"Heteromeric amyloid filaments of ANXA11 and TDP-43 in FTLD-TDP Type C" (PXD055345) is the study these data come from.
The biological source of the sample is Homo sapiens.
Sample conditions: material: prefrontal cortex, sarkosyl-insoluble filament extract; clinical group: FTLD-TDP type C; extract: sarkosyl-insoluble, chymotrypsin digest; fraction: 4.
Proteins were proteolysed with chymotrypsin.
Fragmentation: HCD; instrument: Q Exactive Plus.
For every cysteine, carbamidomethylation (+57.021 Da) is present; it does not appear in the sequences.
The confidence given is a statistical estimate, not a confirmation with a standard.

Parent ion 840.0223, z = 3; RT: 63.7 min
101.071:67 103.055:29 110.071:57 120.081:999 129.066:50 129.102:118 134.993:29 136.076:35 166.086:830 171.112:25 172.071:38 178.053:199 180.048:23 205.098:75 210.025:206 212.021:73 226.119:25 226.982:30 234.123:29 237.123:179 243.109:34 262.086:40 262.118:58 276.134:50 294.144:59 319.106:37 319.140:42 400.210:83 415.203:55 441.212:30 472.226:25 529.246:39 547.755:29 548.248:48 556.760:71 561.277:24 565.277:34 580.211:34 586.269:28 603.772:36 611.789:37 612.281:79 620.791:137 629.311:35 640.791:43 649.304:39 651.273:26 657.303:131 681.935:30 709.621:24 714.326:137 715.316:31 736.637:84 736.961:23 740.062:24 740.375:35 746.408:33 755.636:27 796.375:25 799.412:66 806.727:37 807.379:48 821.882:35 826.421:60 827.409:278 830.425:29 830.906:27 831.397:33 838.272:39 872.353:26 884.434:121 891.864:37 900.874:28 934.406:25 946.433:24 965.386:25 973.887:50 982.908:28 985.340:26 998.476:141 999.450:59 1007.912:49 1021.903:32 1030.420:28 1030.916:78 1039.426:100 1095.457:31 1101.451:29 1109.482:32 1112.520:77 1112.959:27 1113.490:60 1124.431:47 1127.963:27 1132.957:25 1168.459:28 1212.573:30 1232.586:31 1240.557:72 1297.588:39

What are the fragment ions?
166.086 (y1 +F) | 237.123 (y2 +A) | 294.144 (y3 +G) | 441.212 (y4 +F) | 172.071 (b2 +GN) | 415.203 (b4 +SR) | 472.226 (b5 +G) | 529.246 (b6 +G) | 586.269 (b7 +G) | 657.303 (b8 +A) | 714.326 (b9 +G) | 827.409 (b10 +L) | 884.434 (b11 +G) | 998.476 (b12 +N) | 1112.520 (b13 +N) | 556.760 (b13++) | 620.791 (b14++ +Q) | 1297.588 (b15 +G) | 649.304 (b15++) | 1039.426 (b23++) | 1112.959 (b24++ +F) | 276.134 (y3-H2O) | 547.755 (b13-H2O++) | 548.248 (b13-NH3++) | 611.789 (b14-H2O++) | 612.281 (b14-NH3++) | 640.791 (b15-NH3++) | 973.887 (b22-NH3++) | 1030.420 (b23-H2O++) | 1030.916 (b23-NH3++) | 1132.957 (b25-NH3++) | 629.311 (a8) | 799.412 (a10) | 129.066 (int. GA) | 171.112 (int. GL) | 205.098 (int. FG) | 234.123 (int. NF-CO) | 243.109 (int. NQ) | 262.086 (int. NM(ox)) | 262.118 (int. NF) | 319.106 (int. NM(ox)G) | 319.140 (int. NFG) | 101.071 (immonium Q) | 120.081 (immonium F)

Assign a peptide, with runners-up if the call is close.
GNSRGGGAGLGNNQGSNM(ox)GGGM(ox)NFGAF
Chance of being right: 99%

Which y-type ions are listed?
y1, y2, y3 and y4.

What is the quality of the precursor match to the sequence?
Theoretical m/z = 840.0243, thus error = -2.3 ppm.

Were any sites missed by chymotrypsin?
Cleavage did not occur after L10 and F24; the total is 2.

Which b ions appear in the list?
b2, b4, b5, b6, b7, b8, b9, b10, b11, b12, b13, b14, b15, b23 and b24.